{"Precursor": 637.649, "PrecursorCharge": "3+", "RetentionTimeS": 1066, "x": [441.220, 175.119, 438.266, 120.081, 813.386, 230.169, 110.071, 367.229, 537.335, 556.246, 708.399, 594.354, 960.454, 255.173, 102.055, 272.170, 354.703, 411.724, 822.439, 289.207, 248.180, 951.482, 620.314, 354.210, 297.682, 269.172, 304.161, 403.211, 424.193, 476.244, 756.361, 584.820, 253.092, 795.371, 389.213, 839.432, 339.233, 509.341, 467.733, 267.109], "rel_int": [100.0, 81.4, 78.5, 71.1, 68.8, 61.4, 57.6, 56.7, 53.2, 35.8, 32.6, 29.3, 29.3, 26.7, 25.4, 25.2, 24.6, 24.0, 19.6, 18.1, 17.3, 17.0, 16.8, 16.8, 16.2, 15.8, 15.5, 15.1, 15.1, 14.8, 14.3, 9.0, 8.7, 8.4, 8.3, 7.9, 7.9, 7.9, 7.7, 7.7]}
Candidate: (tmt)-HAVGNNEFGTVDHER
Confidence: near certain
Other candidates: none
Mods: a TMT 6/10/11-plex tag on the N-terminus | Calculated monoisotopic mass: 1909.9234 Da | Share of listed intensity explained: 87% | Cleavages seen: 13 of 14 | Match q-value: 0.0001 | Taxon: Homo sapiens | Observed mass: 1909.925 Da | Order not shown by the fragments: T10-V11
Fragment ions: 175.12 is y1, 304.16 is y2, 441.22 is y3, 556.25 is y4, 756.36 is y6, 813.39 is y7, 960.45 is y8, 367.23 is b1, 438.27 is b2, 537.34 is b3, 269.17 is b3(2+), 594.35 is b4, 297.68 is b4(2+), 708.40 is b5, 354.70 is b5(2+), 822.44 is b6, 411.72 is b6(2+), 951.48 is b7, 476.24 is b7(2+), 424.19 is y3-NH3, 795.37 is y7-H2O, 403.21 is b6-NH3(2+), 467.73 is b7-NH3(2+), 339.23 is a1, 509.34 is a3, 253.09 is internal DH, 267.11 is internal HE, 102.06 is immonium E, 110.07 is immonium H, 120.08 is immonium F, 230.17 is cleaved tag

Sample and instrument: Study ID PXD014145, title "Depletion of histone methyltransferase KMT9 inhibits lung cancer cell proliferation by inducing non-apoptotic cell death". Organism: Homo sapiens. The study asks what the histone methyltransferase KMT9 does in lung cancer cells. A549 lung adenocarcinoma cells were transfected with control siRNA or siRNA against KMT9alpha (4 replicates each), and proteomes were compared by TMT multiplexing alongside RNA-Seq and functional assays. Sample details: strain: A549; material: cells; time: 3 days after transfection; medium: DMEM with 10% fetal calf serum; mixed conditions: siControl and siKMT9alpha knock-down, 4 replicates each. Digestion: trypsin. The instrument was Q Exactive, and the fragmentation method was HCD.